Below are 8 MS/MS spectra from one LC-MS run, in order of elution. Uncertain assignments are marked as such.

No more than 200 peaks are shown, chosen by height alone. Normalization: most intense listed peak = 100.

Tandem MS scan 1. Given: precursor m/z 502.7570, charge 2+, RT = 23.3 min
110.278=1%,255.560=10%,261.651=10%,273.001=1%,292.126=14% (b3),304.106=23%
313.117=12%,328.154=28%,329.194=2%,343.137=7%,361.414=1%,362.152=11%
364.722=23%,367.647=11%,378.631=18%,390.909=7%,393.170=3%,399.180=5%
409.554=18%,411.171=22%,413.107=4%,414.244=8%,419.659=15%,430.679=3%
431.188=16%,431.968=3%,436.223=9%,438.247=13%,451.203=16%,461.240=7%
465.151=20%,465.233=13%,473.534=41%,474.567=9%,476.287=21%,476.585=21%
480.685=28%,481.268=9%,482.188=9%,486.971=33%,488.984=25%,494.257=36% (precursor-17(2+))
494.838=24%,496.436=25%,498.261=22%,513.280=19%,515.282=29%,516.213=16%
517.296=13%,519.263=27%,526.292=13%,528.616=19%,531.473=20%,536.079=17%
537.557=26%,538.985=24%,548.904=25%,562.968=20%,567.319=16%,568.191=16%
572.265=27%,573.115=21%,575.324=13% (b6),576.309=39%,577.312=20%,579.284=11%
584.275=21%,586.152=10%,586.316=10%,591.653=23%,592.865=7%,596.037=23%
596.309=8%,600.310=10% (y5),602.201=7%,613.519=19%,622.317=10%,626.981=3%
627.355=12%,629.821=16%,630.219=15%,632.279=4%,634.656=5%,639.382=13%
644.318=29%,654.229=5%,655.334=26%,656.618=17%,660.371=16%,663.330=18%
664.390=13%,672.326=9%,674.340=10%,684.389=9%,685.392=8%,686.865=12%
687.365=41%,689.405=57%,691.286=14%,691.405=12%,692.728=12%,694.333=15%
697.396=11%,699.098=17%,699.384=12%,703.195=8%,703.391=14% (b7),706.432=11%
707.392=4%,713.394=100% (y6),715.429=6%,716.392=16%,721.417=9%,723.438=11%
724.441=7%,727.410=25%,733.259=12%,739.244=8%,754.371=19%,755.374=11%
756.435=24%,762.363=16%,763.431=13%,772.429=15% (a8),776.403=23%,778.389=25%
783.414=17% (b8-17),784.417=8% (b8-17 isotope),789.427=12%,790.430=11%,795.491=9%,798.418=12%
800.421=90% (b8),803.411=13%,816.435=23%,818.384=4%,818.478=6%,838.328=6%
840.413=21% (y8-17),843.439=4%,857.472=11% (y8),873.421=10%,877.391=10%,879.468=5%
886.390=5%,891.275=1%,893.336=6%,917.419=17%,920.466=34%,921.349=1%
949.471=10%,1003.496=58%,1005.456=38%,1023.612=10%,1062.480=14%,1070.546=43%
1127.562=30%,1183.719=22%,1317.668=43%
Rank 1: FGSLGLQPW (confidence 0.35) or GFSRAAALDP (confidence 0.10)
Different peptides fit this precursor.

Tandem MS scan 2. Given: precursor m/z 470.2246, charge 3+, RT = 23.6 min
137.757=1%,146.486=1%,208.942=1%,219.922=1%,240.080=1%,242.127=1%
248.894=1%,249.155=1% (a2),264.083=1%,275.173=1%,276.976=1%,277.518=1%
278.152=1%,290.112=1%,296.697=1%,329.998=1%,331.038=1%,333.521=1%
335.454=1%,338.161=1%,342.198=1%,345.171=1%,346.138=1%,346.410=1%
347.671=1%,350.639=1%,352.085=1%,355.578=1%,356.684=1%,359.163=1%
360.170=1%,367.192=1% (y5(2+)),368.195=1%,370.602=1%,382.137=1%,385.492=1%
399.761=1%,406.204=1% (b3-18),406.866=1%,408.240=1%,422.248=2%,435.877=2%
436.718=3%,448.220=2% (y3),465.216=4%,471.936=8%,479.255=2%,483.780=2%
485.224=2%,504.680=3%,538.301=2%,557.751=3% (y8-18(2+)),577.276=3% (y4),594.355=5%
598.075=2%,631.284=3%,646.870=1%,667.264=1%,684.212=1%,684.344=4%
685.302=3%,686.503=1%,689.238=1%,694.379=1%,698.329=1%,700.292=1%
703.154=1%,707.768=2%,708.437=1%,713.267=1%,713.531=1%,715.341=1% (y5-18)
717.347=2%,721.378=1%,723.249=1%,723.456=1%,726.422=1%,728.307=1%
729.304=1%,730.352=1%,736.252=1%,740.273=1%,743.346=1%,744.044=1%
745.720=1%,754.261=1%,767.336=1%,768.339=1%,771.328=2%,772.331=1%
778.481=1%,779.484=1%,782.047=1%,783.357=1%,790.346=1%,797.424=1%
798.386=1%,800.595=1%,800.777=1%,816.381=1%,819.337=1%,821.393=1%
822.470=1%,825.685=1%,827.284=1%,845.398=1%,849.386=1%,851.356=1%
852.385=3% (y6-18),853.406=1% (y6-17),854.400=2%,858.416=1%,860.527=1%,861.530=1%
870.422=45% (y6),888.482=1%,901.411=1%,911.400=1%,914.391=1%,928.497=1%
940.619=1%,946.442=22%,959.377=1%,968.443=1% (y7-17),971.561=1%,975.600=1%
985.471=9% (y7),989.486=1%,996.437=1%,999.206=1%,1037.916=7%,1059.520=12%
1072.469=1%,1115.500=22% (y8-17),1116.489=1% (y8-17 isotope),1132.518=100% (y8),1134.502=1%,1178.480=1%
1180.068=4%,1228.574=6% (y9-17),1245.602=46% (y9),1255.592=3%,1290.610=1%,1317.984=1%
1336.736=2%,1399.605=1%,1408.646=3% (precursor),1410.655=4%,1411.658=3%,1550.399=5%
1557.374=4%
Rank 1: YIFDHRESRW (confidence 0.98)

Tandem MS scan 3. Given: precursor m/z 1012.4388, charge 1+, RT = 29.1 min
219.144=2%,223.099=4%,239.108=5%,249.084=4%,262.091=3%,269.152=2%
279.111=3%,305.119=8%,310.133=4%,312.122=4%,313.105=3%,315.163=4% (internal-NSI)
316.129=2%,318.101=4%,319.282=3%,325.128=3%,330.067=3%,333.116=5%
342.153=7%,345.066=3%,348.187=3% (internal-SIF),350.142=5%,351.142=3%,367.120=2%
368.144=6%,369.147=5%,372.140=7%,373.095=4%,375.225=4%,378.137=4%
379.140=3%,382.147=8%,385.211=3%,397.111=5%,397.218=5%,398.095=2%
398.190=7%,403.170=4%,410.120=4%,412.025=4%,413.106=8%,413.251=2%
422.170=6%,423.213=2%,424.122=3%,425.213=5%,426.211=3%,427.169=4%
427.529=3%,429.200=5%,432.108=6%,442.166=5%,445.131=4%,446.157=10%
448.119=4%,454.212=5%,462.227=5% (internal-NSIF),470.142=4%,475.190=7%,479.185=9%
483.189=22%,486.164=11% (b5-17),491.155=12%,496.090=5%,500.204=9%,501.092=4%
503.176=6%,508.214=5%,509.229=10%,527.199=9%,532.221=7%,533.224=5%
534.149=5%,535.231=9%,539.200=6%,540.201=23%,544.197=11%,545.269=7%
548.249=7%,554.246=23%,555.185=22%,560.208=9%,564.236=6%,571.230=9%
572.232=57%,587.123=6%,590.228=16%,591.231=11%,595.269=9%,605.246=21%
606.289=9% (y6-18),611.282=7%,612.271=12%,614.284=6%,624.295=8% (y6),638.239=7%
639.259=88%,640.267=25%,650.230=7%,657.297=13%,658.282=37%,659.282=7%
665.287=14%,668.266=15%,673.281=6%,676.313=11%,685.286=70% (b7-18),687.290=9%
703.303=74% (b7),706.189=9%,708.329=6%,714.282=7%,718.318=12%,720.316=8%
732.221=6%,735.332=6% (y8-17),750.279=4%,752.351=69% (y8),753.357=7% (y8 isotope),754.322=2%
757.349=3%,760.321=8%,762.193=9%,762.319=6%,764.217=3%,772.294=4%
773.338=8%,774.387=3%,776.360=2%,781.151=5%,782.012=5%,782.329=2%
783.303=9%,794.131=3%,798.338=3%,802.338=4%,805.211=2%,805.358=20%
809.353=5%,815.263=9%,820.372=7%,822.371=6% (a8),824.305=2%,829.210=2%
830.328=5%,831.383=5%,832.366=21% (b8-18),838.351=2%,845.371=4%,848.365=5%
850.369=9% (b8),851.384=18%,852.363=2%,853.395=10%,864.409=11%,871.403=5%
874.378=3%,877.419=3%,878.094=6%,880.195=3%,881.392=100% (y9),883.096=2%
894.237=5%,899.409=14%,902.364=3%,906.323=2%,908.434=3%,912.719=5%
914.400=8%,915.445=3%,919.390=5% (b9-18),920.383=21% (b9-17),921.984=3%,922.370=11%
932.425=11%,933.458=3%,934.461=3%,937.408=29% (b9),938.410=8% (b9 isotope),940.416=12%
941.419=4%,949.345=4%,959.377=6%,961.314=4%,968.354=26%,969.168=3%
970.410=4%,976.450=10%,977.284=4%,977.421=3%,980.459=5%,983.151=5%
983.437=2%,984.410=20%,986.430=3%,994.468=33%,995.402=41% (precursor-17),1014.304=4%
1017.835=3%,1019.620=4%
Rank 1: MEGANSIFSG (confidence 0.95)

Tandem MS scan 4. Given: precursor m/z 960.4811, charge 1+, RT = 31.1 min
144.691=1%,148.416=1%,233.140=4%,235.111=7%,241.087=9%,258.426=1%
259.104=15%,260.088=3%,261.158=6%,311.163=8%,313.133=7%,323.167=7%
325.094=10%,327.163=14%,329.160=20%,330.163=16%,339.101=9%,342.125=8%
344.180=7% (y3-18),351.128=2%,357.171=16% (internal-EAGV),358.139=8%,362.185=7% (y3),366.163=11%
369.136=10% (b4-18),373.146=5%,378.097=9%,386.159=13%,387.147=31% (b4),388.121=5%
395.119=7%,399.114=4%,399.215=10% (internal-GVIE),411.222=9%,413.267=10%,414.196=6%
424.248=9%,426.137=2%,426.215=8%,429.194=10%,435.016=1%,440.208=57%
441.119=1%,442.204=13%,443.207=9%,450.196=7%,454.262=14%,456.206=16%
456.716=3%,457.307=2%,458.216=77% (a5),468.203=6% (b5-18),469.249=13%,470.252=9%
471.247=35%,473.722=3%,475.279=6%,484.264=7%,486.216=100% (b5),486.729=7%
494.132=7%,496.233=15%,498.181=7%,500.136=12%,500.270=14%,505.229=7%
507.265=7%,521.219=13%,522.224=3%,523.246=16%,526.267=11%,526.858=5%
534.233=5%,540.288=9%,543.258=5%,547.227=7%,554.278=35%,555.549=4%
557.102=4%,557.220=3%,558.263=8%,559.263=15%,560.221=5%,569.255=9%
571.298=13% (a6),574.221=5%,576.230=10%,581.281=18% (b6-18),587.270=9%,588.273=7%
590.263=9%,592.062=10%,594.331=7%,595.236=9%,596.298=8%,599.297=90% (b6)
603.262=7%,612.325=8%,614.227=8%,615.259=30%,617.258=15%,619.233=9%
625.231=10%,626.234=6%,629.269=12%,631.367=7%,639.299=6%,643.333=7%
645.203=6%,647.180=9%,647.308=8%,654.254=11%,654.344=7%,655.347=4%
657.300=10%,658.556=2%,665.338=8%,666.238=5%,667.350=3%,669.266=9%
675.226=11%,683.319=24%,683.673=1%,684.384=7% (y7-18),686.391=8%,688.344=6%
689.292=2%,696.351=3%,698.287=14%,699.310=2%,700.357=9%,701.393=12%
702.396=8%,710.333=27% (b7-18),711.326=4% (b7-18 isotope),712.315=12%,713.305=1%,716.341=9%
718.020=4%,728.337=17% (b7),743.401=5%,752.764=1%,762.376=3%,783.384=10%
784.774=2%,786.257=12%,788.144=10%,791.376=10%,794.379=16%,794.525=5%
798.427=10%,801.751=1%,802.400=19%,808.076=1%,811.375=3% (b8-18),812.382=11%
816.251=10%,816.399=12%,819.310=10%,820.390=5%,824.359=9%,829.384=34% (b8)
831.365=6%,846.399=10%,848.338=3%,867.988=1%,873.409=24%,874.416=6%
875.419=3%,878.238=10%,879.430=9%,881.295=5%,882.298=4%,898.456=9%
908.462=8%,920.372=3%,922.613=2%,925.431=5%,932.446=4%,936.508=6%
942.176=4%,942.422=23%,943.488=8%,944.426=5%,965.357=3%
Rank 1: EEAGVIETI (confidence 0.90)

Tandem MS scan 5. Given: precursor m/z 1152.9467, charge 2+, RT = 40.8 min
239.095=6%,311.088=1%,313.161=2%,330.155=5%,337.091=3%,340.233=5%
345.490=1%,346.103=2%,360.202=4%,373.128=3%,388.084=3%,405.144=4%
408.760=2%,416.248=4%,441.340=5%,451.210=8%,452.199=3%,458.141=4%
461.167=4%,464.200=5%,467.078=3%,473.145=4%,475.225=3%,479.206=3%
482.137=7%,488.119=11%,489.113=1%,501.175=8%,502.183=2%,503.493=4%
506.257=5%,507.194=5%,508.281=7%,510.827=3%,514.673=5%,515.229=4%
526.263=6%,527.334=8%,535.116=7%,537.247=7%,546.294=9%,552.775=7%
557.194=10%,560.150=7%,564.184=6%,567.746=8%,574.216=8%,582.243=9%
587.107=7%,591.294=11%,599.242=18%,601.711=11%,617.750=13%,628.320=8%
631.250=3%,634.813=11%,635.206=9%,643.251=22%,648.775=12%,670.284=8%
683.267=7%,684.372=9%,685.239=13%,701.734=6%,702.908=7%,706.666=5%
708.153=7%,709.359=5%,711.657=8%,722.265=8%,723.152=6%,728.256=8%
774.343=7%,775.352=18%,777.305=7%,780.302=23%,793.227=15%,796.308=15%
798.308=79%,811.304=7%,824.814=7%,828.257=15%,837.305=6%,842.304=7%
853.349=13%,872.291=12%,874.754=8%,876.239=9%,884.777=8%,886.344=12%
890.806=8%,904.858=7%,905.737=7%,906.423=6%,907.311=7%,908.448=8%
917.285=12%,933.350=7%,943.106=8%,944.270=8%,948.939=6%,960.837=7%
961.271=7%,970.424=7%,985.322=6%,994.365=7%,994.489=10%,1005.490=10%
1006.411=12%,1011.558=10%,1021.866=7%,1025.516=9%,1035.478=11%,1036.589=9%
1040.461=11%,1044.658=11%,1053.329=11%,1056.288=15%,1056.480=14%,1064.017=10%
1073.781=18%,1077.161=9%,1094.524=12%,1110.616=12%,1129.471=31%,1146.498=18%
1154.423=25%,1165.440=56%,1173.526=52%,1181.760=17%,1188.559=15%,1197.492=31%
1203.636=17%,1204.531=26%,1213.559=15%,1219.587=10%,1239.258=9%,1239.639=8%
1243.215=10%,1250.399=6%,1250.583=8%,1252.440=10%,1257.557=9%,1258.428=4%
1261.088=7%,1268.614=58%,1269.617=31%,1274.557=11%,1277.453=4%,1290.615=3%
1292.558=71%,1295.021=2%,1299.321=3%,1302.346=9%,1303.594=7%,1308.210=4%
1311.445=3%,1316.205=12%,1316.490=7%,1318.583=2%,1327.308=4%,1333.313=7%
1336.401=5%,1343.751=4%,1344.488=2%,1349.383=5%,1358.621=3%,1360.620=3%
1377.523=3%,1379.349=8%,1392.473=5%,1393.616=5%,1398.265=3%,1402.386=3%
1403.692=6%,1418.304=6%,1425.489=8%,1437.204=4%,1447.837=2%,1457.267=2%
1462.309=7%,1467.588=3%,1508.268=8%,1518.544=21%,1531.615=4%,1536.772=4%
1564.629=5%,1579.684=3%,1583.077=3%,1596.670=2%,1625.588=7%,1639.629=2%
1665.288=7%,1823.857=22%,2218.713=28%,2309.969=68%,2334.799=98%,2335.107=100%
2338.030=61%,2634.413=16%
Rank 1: none found

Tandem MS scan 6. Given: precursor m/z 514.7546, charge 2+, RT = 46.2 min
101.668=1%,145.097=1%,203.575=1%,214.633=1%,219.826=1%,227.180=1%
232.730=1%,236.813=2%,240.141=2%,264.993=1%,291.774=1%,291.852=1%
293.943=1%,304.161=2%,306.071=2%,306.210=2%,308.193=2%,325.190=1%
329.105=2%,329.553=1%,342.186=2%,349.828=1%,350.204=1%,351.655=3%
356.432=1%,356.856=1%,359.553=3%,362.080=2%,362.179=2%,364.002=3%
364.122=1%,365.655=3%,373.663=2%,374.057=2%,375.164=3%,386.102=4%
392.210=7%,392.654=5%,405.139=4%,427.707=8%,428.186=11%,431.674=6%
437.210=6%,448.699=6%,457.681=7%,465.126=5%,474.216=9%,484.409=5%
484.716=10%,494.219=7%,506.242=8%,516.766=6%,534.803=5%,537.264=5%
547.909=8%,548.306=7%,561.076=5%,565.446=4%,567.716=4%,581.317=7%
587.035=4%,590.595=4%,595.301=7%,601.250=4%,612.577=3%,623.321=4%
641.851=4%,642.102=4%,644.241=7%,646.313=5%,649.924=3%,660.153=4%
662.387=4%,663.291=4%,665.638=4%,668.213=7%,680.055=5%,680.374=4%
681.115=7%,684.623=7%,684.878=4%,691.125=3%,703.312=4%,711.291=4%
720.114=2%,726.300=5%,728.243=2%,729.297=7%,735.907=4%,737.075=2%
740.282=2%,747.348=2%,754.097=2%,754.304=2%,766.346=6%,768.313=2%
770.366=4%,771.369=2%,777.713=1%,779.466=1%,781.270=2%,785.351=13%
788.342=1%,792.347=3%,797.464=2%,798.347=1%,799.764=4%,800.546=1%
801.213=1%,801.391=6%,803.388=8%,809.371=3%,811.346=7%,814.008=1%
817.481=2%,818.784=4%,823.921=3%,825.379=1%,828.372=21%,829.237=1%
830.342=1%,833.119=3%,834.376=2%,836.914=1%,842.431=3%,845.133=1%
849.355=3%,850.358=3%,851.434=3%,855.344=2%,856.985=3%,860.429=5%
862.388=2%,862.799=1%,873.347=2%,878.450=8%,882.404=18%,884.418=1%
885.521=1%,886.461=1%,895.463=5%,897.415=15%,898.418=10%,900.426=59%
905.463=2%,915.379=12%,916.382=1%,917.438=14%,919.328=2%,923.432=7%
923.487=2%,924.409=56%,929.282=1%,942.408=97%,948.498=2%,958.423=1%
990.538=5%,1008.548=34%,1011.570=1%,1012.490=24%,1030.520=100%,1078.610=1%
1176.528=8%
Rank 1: unknown

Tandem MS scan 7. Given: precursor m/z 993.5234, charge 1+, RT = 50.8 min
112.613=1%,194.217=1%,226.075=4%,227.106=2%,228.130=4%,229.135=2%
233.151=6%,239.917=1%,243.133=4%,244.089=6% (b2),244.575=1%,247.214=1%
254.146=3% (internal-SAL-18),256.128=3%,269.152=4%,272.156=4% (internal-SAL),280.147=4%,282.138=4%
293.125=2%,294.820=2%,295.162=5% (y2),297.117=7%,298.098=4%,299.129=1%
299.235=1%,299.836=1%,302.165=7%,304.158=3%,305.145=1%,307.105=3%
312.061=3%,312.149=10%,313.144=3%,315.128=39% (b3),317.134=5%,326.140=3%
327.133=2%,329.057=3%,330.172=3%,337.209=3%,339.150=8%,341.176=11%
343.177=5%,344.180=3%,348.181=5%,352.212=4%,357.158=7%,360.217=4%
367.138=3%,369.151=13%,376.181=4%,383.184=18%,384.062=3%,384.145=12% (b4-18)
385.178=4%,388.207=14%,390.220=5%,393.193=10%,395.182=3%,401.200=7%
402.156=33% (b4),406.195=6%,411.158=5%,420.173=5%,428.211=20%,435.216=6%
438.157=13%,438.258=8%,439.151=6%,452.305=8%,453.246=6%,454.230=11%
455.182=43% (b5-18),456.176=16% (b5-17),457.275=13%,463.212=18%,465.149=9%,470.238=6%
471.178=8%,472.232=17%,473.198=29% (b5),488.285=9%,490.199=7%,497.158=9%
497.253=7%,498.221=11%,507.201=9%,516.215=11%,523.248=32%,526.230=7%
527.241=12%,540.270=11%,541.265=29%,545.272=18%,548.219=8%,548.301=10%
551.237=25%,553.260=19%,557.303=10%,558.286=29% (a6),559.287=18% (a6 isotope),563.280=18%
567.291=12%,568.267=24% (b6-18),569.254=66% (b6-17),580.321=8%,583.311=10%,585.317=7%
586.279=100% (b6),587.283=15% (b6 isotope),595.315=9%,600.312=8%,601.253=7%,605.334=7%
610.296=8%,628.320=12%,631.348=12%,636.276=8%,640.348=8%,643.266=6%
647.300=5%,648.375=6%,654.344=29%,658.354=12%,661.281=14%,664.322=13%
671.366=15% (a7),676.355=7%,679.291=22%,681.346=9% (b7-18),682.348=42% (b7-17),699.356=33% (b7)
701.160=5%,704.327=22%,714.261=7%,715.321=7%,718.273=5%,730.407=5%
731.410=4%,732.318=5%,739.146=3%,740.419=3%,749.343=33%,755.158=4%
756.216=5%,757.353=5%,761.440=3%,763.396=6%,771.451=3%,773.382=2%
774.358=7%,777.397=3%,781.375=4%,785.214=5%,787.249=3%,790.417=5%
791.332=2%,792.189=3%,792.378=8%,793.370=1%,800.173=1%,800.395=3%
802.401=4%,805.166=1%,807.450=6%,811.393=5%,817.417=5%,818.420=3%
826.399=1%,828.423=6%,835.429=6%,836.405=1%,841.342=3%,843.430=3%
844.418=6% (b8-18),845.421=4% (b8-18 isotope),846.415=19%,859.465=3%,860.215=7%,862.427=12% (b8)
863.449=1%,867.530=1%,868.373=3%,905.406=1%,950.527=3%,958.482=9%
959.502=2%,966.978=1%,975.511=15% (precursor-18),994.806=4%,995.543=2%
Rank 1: NEASALLYL (confidence 0.95)

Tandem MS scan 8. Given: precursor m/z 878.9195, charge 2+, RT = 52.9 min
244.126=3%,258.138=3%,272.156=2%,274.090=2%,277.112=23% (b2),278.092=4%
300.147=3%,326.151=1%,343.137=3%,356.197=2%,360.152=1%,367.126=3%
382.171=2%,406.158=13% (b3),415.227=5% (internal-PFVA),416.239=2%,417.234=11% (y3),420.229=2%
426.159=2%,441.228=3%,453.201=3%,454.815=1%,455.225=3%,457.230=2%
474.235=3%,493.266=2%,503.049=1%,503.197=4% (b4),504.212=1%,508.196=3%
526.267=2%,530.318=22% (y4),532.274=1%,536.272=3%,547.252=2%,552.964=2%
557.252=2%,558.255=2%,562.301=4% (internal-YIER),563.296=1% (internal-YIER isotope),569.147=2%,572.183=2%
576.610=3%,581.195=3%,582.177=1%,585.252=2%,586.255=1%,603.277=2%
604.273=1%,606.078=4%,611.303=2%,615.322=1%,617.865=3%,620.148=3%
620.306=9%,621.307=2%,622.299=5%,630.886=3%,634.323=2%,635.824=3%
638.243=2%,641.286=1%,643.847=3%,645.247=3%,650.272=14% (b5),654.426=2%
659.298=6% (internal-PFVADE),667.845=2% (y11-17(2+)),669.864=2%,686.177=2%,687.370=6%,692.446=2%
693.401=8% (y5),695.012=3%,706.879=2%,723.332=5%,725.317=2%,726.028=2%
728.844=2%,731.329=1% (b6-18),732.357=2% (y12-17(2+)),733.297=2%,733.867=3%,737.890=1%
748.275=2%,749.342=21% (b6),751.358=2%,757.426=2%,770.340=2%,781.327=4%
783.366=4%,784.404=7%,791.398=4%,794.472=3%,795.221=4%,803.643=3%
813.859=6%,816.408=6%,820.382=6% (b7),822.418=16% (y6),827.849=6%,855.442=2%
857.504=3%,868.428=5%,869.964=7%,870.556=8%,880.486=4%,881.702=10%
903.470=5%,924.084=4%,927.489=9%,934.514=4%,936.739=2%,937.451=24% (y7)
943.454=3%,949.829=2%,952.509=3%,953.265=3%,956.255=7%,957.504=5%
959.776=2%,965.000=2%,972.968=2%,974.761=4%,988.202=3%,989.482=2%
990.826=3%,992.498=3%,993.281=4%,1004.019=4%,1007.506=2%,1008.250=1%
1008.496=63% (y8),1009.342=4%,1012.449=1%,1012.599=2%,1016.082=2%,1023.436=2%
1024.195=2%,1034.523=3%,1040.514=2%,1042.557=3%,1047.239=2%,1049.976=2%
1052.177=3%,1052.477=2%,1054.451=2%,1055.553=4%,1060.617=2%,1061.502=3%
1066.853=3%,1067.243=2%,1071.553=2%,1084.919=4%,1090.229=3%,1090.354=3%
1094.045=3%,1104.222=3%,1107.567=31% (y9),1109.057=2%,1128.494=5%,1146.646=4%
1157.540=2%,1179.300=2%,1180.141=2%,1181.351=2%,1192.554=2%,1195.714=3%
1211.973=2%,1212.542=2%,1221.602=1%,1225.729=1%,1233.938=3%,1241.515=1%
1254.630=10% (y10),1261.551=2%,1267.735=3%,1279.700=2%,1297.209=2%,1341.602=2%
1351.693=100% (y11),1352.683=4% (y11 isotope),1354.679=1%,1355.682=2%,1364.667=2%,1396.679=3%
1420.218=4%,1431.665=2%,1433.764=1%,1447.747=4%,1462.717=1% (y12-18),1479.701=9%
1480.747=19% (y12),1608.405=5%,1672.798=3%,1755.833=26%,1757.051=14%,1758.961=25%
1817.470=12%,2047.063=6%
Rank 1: FEEPFVADEYIERL (confidence 0.99)

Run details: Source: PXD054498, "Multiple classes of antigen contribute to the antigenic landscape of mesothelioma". The sample originates from Homo sapiens. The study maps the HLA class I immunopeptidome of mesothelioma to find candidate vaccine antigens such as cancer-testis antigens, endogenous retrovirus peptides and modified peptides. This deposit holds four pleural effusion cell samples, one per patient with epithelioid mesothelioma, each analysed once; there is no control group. Pleural effusion cells lysed; HLA class I complexes immunoprecipitated with W6/32 on Protein A resin, eluted with 10% acetic acid, filtered through a 5 kDa cutoff; Evosep One Whisper 20 SPD, timsTOF Pro 2 DDA with iRT peptides. Recorded for this sample: material: pleural effusion cells; clinical group: epithelioid malignant pleural mesothelioma; extract: HLA class I peptides (W6/32 immunoprecipitation). Peptides analyzed as is, no protease digest. Analysis was carried out on Bruker Daltonics timsTOF series.